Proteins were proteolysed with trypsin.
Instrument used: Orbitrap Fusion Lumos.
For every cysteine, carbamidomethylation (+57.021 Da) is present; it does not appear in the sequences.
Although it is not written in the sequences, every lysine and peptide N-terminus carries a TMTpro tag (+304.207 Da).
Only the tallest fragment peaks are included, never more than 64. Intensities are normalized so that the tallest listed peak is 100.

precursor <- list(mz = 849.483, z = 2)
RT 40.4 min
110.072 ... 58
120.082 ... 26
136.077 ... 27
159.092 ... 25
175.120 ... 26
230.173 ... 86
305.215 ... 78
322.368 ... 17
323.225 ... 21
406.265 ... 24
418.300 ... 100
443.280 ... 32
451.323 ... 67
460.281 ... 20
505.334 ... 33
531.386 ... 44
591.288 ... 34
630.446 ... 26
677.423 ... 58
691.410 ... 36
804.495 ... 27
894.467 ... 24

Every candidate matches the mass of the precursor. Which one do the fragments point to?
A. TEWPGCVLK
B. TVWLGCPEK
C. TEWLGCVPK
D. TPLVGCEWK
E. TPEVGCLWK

Candidate B. Match counts for b and y ions: 2 for A, 7 for B, 2 for C, 2 for D and 2 for E.

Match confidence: near certain, 99%
Fragment assignments:
immonium W: 159.092
cleaved tag: 305.215
b1: 406.265
y1: 451.323
b2: 505.334
y3: 677.423
b3: 691.410
b4: 804.495
y5: 894.467